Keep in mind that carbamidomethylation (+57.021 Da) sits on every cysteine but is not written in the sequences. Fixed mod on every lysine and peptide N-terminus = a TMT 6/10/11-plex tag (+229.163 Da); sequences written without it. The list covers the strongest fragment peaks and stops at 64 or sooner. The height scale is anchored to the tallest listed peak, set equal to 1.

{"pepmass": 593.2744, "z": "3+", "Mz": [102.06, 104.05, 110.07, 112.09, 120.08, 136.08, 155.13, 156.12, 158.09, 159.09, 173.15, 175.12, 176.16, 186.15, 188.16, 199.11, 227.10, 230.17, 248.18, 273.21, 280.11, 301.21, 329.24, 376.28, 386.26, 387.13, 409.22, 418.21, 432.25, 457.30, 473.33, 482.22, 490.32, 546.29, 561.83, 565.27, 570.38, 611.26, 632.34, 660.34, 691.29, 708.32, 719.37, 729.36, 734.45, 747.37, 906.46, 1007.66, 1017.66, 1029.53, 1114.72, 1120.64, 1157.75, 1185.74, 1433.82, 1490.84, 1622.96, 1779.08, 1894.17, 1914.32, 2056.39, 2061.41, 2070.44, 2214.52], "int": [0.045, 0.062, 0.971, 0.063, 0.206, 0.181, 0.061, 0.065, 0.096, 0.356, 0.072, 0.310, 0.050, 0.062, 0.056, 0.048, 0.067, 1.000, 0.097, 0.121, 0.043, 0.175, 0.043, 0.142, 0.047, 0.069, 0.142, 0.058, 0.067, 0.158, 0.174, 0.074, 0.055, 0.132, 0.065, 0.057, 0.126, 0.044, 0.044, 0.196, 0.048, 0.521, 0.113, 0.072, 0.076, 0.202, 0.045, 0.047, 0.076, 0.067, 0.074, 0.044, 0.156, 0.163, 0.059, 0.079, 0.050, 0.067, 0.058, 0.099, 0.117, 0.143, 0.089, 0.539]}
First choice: AMNNSWHPECFR
P(correct): 0.99
PTMs: only the fixed ones; Molecular formula: C74[13C]4H113N22[15N]O21S2; Calculated mass: 1776.8027 Da; Error: -0.8 ppm; Backbone bonds with an ion: 9 of 11
Fragment matches: 102.06: E immonium | 104.05: M immonium | 110.07: H immonium | 112.09: R-NH3 immonium | 120.08: F immonium | 158.09: y1-NH3 | 159.09: W immonium | 175.12: y1 | 199.11: PE-CO internal | 227.10: PE internal | 230.17: cleaved tag | 273.21: a1 | 301.21: b1 | 387.13: PEC internal | 432.25: b2 | 482.22: y3 | 546.29: b3 | 611.26: y4 | 632.34: a4 | 660.34: b4 | 691.29: y5-NH3 | 708.32: y5 | 719.37: a5 | 729.36: b5-H2O | 747.37: b5

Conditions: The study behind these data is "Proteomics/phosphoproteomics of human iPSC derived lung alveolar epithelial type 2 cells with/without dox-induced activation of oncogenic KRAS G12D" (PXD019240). Sample: Homo sapiens. Sample details: strain: iPSC line with NKX2-1 GFP and SFTPC tdTomato reporters; material: iPSC-derived alveolar epithelial type 2 cells; genotype: doxycycline-inducible KRAS G12D in AAVS1; extract: whole proteome; tmt mix: doxycycline vs vehicle. enzyme=trypsin. Run on Q Exactive HF-X. Charge deconvolution was applied to those fragments whose charge was readable.